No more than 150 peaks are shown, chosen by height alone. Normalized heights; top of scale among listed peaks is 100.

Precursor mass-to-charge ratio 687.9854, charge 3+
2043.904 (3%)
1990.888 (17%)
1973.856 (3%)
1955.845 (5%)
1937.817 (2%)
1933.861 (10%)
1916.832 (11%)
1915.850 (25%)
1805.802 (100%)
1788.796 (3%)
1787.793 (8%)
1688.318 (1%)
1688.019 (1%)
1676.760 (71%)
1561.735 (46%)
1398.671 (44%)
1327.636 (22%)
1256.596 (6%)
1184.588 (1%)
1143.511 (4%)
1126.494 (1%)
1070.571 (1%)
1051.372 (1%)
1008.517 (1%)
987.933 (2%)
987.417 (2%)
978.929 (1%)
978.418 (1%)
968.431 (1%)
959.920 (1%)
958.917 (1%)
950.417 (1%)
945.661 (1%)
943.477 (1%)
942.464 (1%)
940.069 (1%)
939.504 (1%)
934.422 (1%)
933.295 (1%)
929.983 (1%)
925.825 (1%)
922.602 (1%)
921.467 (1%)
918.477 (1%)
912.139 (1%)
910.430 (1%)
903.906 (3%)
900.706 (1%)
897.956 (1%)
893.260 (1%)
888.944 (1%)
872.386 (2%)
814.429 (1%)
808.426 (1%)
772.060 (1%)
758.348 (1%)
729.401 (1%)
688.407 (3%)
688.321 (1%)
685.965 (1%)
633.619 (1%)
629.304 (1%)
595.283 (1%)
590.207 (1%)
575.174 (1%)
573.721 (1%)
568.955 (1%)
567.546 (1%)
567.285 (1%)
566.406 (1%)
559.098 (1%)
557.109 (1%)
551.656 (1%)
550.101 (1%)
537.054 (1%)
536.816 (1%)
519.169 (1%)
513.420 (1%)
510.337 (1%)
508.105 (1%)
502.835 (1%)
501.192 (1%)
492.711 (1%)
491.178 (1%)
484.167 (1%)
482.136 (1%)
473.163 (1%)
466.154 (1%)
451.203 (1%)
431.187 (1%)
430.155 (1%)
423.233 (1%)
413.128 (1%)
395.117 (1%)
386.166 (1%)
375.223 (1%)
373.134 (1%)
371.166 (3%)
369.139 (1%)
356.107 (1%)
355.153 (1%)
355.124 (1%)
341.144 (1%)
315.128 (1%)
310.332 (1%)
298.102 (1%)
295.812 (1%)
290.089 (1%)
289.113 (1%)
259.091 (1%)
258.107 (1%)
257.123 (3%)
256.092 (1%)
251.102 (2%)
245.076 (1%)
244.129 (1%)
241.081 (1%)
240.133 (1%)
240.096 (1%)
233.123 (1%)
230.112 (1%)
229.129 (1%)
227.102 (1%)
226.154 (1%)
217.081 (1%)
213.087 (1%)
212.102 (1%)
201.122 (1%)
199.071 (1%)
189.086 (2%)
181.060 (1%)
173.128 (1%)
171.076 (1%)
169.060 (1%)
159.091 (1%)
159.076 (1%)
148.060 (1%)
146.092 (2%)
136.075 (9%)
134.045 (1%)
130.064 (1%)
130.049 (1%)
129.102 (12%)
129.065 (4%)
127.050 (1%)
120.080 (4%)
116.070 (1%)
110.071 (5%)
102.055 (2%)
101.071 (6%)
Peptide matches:
  AGQEDYAAIRDNYFRSGE - fairly high
Mods: none
Molecular formula: C88H128N26O32
Theoretical neutral mass: 2060.9188 Da
Explained intensity: 78%
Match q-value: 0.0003
Neutral mass: 2060.934 Da
Matched peaks:
ion	m/z
y1	148.060
y5	595.283
y6	758.348
y7	872.386
y8	987.417
y9	1143.511
y10	1256.596
y11	1327.636
y12	1398.671
y13	1561.735
y14	1676.760
y15	1805.802
y16	1933.861
y17	1990.888
b2	129.065
b3	257.123
b4	386.166
b5	501.192
y1-H2O	130.049
y4-NH3	431.187
y6-NH3^2+	371.166
y9-NH3	1126.494
y15-H2O	1787.793
y16-H2O	1915.850
y16-NH3^2+	958.917
y17-NH3	1973.856
b3-NH3	240.096
b4-NH3	369.139
b5-NH3	484.167
a2	101.071
a3	229.129
internal ED-CO	217.081
internal QE-CO	230.112
internal ED	245.076
internal QE	258.107
internal GQE	315.128
internal QED-H2O	355.124
internal QED	373.134
internal GQED	430.155
imm(E)	102.055
imm(F)	120.080
imm(Y)	136.075
y15-H2O isotope	1788.796

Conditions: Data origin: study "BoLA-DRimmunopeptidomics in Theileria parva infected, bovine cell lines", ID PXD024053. The specimen is from Bos taurus. Cell lysis, BoLA-I depletion then BoLA-DR immunoaffinity capture (ILA-21), acid elution, RP-HPLC fractionation with odd/even pooling; nanoLC-MS/MS on PepMap C18, HCD top20 on Orbitrap Fusion Lumos or Q Exactive HF-X. The samples were not digested with a protease.